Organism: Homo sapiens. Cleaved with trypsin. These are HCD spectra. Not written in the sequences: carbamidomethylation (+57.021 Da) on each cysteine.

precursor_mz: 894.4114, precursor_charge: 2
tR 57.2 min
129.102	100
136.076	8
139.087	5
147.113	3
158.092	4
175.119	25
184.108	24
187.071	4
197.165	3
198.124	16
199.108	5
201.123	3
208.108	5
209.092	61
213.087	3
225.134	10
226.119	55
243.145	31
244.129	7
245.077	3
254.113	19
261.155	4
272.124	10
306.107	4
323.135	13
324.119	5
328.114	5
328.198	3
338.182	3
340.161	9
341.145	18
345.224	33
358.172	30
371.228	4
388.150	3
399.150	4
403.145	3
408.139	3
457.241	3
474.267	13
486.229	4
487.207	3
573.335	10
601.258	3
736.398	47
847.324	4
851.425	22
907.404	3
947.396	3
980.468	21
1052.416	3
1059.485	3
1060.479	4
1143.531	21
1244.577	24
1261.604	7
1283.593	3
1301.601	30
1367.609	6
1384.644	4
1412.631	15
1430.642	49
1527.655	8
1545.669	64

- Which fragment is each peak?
  - 1545.669: y(13)
- 226.119: b(2)-NH3
- 1430.642: y(12)
- 736.398: y(6)
- 345.224: y(3)
- 243.145: b(2)
- 358.172: b(3)
- 1301.601: y(11)
- 175.119: y(1)
- 1244.577: y(10)
- 851.425: y(7)
- 1143.531: y(9)
- 980.468: y(8)
- 341.145: b(3)-NH3
- 1412.631: y(12)-H2O
- 474.267: y(4)
- 225.134: b(2)-H2O
- 573.335: y(5)
- 340.161: b(3)-H2O
- 136.076: imm. Y
- 1527.655: y(13)-H2O
- 244.129: int. KD
- 187.071: int. Q[+0.9840]G
- 158.092: y(1)-NH3
- 457.241: y(4)-NH3
- 403.145: int. DQ[+0.9840]GT
- 328.198: y(3)-NH3
- 1283.593: y(11)-H2O
- 1052.416: b(9)
- 408.139: int. YED
- 245.077: int. DQ[+0.9840]

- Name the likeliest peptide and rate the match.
  NKDQ[+0.9840]GTYEDYVEGLR
ID confidence: high, 99%
Next best: none